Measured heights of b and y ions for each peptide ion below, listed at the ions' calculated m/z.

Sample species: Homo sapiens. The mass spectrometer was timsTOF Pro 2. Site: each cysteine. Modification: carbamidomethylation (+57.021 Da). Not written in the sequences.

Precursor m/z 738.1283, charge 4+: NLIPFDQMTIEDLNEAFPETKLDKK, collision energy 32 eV
390.235  999 = y3
1176.662  847 = y10
828.425  830 = b7
1256.617  813 = y21^2
888.954  508 = y15^2
945.496  423 = y16^2
766.920  390 = y13^2
341.218  356 = b3

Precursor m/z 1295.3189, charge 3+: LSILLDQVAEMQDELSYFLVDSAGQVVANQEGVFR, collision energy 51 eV
1050.031  999 = y19^2
322.187  888 = y2
1401.674  814 = y25^2
882.529  537 = b8
849.421  407 = y7
920.458  204 = y8

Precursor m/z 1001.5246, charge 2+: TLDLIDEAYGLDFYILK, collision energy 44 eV
443.250  999 = b4
1131.609  685 = y9
330.166  641 = b3
968.545  577 = y8
798.440  508 = y6
1202.646  508 = y10
671.361  422 = b6
1446.715  396 = y12
556.334  284 = b5
373.281  241 = y3
800.404  241 = b7
215.139  224 = b2
1559.799  224 = y13
536.344  220 = y4
1034.504  185 = b9
1091.526  181 = b10
911.524  164 = y7
1629.768  146 = b14
683.413  129 = y5
1204.610  121 = b11
1466.705  112 = b13
260.197  99 = y2
1331.688  90 = y11
871.441  86 = b8

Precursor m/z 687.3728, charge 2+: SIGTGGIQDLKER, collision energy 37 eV
258.145  999 = b3
545.341  904 = y4
432.257  789 = y3
788.426  641 = y6
660.367  558 = y5
901.510  536 = y7
958.532  505 = y8
1173.622  137 = y11
1015.553  116 = y9
1116.601  116 = y10

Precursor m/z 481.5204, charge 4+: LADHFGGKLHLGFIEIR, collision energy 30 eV
492.785  999 = y8^2
847.504  982 = y7
734.420  880 = y6
677.398  863 = y5
417.246  847 = y3
288.203  830 = y2
613.374  728 = y10^2
670.396  711 = y12^2
1097.647  423 = y9
753.914  390 = b14^2
437.214  356 = b4
984.562  356 = y8
538.785  186 = b10^2
530.330  169 = y4
812.460  169 = y14^2

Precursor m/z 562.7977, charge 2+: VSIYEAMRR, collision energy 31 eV
462.261  999 = y3
825.404  772 = y6
950.476  757 = b8
300.192  666 = b3
662.340  560 = y5
533.298  394 = y4
663.335  303 = b6
331.220  166 = y2
938.488  151 = y7

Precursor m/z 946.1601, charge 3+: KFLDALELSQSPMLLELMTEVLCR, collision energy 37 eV
448.234  999 = y3
335.150  537 = y2
688.403  518 = b6
1075.039  444 = y18^2
930.529  426 = b8
908.482  389 = b16^2
1263.644  370 = y10
777.392  240 = y6
676.345  222 = y5
843.960  185 = b15^2
908.433  185 = y7
965.024  185 = b17^2

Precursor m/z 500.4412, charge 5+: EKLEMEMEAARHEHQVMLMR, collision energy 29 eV
649.352  999 = y5
306.159  947 = y2
325.180  830 = y5^2
371.229  753 = b3
550.284  753 = y4
668.840  675 = y10^2
914.470  467 = y7
631.312  415 = b5
419.243  402 = y3
925.420  350 = b15^2
804.398  272 = y13^2
1091.475  272 = b9
316.160  156 = b5^2
777.411  156 = y6
934.440  143 = y15^2

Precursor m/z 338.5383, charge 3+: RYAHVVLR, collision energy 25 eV
320.172  999 = b2
391.209  551 = b3
694.436  528 = y6
486.340  459 = y4
387.271  368 = y3
528.268  333 = b4
288.203  184 = y2

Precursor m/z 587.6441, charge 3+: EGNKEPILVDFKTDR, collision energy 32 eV
993.536  999 = y8
391.194  884 = y3
429.209  672 = b4
880.452  655 = y7
558.252  622 = b5
666.357  508 = y5
602.340  246 = y10^2
781.384  197 = y6
497.272  180 = y8^2
881.473  180 = b8
391.196  164 = y6^2
519.289  164 = y4